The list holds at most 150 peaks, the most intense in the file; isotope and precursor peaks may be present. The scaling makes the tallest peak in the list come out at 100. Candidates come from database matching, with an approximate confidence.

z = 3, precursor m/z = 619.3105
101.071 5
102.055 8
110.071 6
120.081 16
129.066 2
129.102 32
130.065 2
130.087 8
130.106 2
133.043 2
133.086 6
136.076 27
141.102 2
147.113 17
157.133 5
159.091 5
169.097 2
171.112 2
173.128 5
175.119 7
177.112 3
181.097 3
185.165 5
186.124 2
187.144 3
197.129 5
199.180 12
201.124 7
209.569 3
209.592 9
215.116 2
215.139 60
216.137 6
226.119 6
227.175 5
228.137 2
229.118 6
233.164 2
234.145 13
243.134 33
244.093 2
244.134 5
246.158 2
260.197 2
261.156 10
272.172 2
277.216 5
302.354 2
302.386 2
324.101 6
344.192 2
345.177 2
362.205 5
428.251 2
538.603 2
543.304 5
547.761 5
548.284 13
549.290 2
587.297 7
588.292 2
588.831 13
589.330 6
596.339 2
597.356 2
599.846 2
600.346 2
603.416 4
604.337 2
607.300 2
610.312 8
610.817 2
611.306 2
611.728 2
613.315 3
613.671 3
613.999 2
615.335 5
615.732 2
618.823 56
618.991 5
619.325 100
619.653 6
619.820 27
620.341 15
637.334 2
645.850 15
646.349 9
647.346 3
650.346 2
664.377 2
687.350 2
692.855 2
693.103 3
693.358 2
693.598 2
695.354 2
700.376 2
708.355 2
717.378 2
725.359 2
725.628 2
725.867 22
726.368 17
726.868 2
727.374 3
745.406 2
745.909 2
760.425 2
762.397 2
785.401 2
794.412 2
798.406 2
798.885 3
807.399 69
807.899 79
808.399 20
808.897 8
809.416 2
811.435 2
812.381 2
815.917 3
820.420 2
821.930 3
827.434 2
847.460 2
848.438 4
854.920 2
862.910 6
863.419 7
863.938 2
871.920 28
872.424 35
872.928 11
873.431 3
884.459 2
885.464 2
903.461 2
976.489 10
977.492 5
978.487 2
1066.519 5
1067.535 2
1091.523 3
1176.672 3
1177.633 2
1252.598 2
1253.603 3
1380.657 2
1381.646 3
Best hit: LEYC(+57.02)NPYRLVWQSK
Est. probability: 99%
Chemical formula: C85H126N22O23S
Calculated monoisotopic mass: 1854.9087 Da
Explained intensity: 53%
Bond coverage: 9 of 13
Species: Homo sapiens
Order taken from the database: P6-V10
Peak annotations:
mz,ion
101.071,imm(Q)
102.055,imm(E)
129.102,y(1)-H2O
130.087,y(1)-NH3
130.106,y(1)-H2O 13C
133.043,imm(C(cam))
136.076,imm(Y)
147.113,y(1)
159.091,imm(W)
215.139,a(2)
216.137,y(2)-H2O
234.145,y(2)
243.134,b(2)
324.101,internal YC(+57.02)
344.192,y(3)-H2O
345.177,y(3)-NH3
362.205,y(3)
538.603,y(12)^3
548.284,y(4)
549.290,y(4) 13C
588.831,y(9)^2
589.330,y(9)^2 13C
637.334,y(10)-NH3^2
645.850,y(10)^2
646.349,y(10)^2 13C
725.867,y(11)^2
726.368,y(11)^2 13C
726.868,y(11)^2 13C2
727.374,y(11)^2 13C3
798.885,y(12)-NH3^2
807.399,y(12)^2
807.899,y(12)^2 13C
808.399,y(12)^2 13C2
808.897,y(12)^2 13C3
862.910,y(13)-H2O^2
863.419,y(13)-H2O^2 13C
871.920,y(13)^2
872.424,y(13)^2 13C
872.928,y(13)^2 13C2
873.431,y(13)^2 13C3

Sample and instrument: Origin (species): Homo sapiens. Sample details: material: cultured breast cancer cells. The proteins underwent trypsin digestion. Frag. method: HCD.